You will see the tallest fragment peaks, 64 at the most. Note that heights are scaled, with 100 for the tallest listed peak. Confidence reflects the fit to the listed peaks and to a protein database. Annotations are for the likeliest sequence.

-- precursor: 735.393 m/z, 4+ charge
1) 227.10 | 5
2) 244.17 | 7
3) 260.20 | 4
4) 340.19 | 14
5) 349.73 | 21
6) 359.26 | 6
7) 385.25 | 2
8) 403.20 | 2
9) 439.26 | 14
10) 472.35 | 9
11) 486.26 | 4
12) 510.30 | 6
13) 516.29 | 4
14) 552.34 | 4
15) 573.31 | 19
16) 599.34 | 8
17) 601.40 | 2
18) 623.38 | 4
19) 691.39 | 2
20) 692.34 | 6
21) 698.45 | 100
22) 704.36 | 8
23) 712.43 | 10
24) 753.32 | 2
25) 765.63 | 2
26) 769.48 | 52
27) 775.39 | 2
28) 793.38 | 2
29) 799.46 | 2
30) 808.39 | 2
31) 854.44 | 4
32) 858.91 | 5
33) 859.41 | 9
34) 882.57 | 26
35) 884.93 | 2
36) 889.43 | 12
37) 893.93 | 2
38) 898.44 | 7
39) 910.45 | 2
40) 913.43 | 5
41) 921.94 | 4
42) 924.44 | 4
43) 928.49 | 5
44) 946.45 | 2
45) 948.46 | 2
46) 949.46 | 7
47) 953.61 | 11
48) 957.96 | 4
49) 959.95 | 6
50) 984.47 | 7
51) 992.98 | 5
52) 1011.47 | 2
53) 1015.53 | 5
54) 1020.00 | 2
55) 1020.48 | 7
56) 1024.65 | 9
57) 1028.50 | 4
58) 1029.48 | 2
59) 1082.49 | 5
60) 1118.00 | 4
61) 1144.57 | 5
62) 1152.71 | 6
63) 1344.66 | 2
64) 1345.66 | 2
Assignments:
* 698.45 = y6
* 769.48 = y7
* 882.57 = y8
* 349.73 = y6^2
* 340.19 = internal PEI
* 439.26 = internal PEIV
* 953.61 = y9
* 712.43 = b6
* 472.35 = y4
* 1024.65 = y10
* 599.34 = b5
* 984.47 = b19-17^2
* 1152.71 = y12
* 359.26 = y3
* 913.43 = b17-17^2
* 227.10 = internal PE
* 992.98 = b19^2
* 1015.53 = b9
* 1144.57 = b10
* 486.26 = internal KEEV
* 260.20 = y2
* 552.34 = internal PEIVI
* 921.94 = b17^2
* 1028.50 = b20^2
* 601.40 = y5
* 799.46 = b7
* 1345.66 = b12 iso1
* 948.46 = b18-18^2
* 1344.66 = b12
* 385.25 = y7^2
Peptide: IKEEVLSESEAENQQAGAAALAPEIVIK as its M+1 isotope
Confidence in the match: 0.90
Modifications: none
Calculated monoisotopic mass: 2936.5342 Da
Share of listed intensity explained: 68%
Bonds covered: 17 of 27
Protein match: Anaphase-promoting complex subunit 4 (ANAPC4, Q9UJX5)
Residues: 771-798
Organism: Homo sapiens
Observed mass: 2937.543 Da (M+1 peak)

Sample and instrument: The origin of the sample is Homo sapiens. Sample conditions: strain: U2OS; extract: His10-SUMO-2 conjugate purification (denaturing). Digested with trypsin. Dissociation method: HCD.